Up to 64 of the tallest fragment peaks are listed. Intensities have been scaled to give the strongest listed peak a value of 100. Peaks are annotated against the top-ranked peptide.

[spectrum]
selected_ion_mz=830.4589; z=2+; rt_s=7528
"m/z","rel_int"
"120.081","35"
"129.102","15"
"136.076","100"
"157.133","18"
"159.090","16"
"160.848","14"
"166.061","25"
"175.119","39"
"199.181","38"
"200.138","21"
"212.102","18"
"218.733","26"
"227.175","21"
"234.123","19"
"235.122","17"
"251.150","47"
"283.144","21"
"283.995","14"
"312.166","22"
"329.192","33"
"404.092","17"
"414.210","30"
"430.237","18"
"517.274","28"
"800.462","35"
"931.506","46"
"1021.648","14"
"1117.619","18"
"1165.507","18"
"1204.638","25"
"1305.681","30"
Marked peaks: y1 (175.119); a2 (199.181); b2 (227.175); y3-NH3 (312.166); y3 (329.192); y4 (430.237); y5 (517.274); y8 (800.462); y9 (931.506); y11 (1117.619); y12 (1204.638); y13 (1305.681)
Match: IIQTSSVMGLISTPGR
Estimated probability: 99%
Chemical formula: C71H126N20O23S; Theoretical neutral mass: 1658.9025 Da; Organism: Proteus mirabilis; Order taken from the database: S6-V7, G9-I11, P14-G15

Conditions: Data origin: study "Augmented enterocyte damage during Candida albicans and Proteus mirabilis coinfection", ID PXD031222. Organisms in this study: Candida albicans and Proteus mirabilis HI4320. The sample: strain: HI4320; medium: KBM cell culture medium; treatment: none (unconditioned medium); time: 5 h. Protein digestion was performed with trypsin. Recorded on Q Exactive HF.